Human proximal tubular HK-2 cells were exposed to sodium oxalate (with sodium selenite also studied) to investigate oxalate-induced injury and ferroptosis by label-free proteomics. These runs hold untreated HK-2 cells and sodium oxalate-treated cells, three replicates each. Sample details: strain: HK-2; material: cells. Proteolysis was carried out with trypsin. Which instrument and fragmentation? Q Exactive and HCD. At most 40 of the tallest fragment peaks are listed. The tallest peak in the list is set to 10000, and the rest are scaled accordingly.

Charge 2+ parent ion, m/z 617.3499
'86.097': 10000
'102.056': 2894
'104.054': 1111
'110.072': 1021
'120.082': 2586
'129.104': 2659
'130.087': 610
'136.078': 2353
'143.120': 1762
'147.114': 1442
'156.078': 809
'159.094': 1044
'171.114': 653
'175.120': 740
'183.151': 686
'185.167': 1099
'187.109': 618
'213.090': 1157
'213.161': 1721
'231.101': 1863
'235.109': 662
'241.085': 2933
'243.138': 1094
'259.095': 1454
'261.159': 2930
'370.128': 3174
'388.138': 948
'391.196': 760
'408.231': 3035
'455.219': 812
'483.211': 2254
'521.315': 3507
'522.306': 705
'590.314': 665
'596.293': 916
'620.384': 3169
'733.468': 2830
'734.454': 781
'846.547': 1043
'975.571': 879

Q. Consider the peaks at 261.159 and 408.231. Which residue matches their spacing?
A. Between the peaks lies a gap of 147.072, matching phenylalanine (F), for which the residue mass is 147.068.

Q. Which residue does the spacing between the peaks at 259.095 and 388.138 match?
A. Gap: 129.043 | Match: glutamate (E) | Residue mass: 129.043

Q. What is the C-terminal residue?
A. K = lysine.

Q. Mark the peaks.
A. y1 (147.114) | y2 (261.159) | y3 (408.231) | y4 (521.315) | y5 (620.384) | y6 (733.468) | y7 (846.547) | b2 (259.095) | b3 (388.138) | y1-H2O (129.104) | y1-NH3 (130.087) | y3-NH3 (391.196) | b2-H2O (241.085) | b3-H2O (370.128) | b4-H2O (483.211) | b5-H2O (596.293) | a1 (102.056) | a2 (231.101) | int. LV-CO (185.167) | int. LV (213.161) | int. EL (243.138) | L/I immonium (86.097) | F immonium (120.082)

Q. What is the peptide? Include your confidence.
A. EEELLVIFNK, probability 99%

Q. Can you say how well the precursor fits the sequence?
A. The theoretical m/z is 617.3399, which gives an error of +16.2 ppm.